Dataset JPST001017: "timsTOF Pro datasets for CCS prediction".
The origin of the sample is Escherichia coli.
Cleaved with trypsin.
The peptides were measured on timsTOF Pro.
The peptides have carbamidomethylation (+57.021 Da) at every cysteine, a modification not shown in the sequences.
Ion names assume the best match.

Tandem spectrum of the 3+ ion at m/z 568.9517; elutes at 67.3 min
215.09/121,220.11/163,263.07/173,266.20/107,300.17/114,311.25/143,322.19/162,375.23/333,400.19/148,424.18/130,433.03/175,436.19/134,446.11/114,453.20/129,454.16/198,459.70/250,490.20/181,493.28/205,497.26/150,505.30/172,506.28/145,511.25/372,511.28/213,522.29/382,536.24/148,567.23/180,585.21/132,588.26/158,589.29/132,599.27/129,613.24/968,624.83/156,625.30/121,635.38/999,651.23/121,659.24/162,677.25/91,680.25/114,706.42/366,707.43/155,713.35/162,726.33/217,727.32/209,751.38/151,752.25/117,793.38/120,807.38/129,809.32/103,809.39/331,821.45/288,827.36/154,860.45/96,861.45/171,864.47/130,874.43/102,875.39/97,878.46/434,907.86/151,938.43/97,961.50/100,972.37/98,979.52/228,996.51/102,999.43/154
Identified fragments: y_5 at 635.38, b_5 at 613.24, y_8 at 878.46, y_4 at 522.29, y_6 at 706.42, y_3 at 375.23, y_7 at 821.45, y_9 at 979.52, b_6 at 726.33, y_8-NH3 at 861.45, b_7 at 827.36, b_9 at 999.43, b_4 at 453.20, y_9-H2O at 961.50, y_8-H2O at 860.45
Putative IDs: {"VHSECLTGDALFSLR": "secure, 99%"}
Modified residues: only the fixed ones | Elemental formula: C73H117N21O24S | Matched intensity: 40% | Backbone bonds with an ion: 9 of 14 | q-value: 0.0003 | Protein's organism: Escherichia coli | Observed mass: 1703.833 Da | Stretches of unproven order: V1-E4, S13-R15